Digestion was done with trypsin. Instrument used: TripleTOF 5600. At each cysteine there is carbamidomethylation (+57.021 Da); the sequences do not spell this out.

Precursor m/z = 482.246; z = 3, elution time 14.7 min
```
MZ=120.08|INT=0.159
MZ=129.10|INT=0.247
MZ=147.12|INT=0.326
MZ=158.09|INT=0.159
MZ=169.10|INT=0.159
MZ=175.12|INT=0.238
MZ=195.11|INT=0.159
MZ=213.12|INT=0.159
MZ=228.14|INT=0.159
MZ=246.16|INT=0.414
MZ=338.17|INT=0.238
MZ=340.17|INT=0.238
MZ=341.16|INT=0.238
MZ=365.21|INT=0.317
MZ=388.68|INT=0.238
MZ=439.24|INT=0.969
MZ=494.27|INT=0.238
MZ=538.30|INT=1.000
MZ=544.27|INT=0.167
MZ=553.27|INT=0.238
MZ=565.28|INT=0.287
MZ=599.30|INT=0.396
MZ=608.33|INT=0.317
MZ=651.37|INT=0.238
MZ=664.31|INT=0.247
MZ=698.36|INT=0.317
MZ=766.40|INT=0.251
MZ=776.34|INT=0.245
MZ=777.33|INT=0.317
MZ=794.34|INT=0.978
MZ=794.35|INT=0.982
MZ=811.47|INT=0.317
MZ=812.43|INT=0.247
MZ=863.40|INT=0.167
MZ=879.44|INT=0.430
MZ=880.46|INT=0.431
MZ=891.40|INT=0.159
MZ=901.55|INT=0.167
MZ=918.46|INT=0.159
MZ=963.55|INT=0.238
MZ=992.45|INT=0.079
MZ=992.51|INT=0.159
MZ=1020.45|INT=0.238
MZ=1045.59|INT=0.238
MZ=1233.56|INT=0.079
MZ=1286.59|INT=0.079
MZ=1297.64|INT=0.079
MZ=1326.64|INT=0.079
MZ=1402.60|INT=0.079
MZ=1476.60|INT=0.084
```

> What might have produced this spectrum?
#1 RAHAENDLVTYR [0.99]

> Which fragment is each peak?
| m/z | ion |
|---|---|
| 538.30 | y4+ |
| 794.35 | b7+ |
| 439.24 | y3+ |
| 880.46 | y7+ |
| 365.21 | b3+ |
| 777.33 | b7-NH3+ |
| 565.28 | b5+ |
| 766.40 | y6+ |
| 776.34 | b7-H2O+ |
| 175.12 | y1+ |
| 338.17 | y2+ |
| 388.68 | b7-H2O++ |
| 651.37 | y5+ |
| 158.09 | y1-NH3+ |
| 992.45 | y8-NH3+ |